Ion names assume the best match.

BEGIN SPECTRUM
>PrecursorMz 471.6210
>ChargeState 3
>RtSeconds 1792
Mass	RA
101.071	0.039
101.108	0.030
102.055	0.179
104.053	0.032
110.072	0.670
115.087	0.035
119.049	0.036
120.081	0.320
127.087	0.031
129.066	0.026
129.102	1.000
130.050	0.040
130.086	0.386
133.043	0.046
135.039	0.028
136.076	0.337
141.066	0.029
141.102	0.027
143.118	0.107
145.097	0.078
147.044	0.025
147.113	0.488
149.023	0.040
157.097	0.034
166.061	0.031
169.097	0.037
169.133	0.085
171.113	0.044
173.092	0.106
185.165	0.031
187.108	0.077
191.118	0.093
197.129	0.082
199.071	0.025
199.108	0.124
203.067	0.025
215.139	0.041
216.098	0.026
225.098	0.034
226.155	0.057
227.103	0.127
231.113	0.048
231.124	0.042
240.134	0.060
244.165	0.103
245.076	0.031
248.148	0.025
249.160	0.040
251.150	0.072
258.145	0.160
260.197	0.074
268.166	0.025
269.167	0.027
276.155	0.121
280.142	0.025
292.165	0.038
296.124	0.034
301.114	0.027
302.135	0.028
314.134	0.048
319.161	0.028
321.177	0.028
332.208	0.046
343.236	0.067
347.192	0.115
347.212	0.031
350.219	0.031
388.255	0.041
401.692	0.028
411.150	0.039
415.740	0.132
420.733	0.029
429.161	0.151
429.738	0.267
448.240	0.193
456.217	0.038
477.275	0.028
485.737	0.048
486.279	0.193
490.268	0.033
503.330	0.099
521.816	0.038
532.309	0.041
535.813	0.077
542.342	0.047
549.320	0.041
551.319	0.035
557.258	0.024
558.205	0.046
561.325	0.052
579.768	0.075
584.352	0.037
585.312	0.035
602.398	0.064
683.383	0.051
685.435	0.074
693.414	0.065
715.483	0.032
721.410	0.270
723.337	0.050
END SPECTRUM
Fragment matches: imm. K (101.108); imm. H (110.072); y1-H2O (129.102); y1-NH3 (130.086); y1 (147.113); a2 (185.165); internal SAG (216.098); y3 (343.236); internal HLV (350.219); b8-H2O(2+) (420.733); b8(2+) (429.738); b9-H2O(2+) (477.275); b9(2+) (486.279); b10(2+) (535.813); b6 (584.352); a7 (693.414); b7 (721.410)
Sequence: VLRSAGHHLVPVK
Confidence in the match: confident
Mods: none | Formula: C64H109N21O15 | Calculated monoisotopic mass: 1411.8412 Da | Matched intensity: 41% | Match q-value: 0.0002 | Order taken from the database: V1-G6, P11-V12

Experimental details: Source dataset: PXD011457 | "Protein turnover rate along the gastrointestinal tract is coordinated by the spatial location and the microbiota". Source organism: Mus musculus. Conditions of this sample: fraction: SAX fraction pH 11. Proteolytic enzyme: trypsin. The spectra were recorded with HCD fragmentation.